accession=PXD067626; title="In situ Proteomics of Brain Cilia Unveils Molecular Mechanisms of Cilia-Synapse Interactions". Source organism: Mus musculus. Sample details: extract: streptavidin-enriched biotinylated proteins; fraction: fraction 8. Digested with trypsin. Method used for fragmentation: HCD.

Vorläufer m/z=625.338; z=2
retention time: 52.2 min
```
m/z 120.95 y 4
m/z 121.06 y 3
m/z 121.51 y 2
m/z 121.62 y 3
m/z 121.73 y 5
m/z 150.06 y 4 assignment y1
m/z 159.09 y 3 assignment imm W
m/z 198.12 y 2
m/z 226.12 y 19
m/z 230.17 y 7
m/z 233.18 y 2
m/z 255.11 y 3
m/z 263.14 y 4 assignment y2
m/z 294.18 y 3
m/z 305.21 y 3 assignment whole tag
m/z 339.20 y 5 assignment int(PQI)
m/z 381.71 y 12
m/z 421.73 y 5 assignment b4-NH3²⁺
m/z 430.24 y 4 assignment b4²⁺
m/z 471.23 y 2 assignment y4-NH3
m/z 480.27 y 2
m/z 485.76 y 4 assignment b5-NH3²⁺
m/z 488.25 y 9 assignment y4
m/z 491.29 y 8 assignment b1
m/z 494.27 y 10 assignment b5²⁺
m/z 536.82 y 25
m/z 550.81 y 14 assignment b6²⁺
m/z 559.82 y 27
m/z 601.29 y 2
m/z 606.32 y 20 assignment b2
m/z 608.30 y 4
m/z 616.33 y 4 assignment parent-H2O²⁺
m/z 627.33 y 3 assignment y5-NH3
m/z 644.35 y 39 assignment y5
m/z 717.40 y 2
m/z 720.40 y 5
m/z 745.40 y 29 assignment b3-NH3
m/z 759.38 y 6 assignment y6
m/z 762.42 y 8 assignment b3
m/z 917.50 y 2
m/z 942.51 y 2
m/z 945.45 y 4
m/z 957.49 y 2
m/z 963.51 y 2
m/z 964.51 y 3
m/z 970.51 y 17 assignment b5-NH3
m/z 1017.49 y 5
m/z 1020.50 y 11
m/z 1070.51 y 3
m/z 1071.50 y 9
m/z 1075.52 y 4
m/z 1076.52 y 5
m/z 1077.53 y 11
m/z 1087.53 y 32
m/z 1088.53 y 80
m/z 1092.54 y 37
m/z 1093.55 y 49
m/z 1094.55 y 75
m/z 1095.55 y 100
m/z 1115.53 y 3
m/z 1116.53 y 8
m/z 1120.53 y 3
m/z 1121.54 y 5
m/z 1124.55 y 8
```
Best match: (+304.21)-WDRPQIM - near certain, 99%
Modifications: a TMTpro tag on the N-terminus | Molecular formula: C50[13C]7H89N13[15N]2O14S | Matched intensity: 25% | Cleavages seen: 6 of 6 | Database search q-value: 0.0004 | Species: Mus musculus | Observed mass: 1248.661 Da | Peptide ends: one end was not made by the enzyme